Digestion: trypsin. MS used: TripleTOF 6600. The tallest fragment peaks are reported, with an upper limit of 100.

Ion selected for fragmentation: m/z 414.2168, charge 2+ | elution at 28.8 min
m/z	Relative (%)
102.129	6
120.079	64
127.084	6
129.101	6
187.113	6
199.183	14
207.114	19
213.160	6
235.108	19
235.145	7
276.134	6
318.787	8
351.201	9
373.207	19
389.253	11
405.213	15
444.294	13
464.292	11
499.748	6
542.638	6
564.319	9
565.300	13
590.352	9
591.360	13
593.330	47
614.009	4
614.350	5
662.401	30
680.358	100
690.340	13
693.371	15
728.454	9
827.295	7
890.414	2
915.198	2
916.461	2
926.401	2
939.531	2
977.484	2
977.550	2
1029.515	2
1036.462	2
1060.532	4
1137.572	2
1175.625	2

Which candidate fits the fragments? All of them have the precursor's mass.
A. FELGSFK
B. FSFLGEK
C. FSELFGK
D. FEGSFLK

Which one? C, FSELFGK.

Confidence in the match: fairly high
Fragment matches: {"680.358": "y6", "120.079": "Imm-F", "593.330": "y5", "207.114": "a2", "235.108": "b2", "405.213": "precursor-H2O²⁺", "464.292": "y4", "351.201": "y3", "129.101": "y1-H2O"}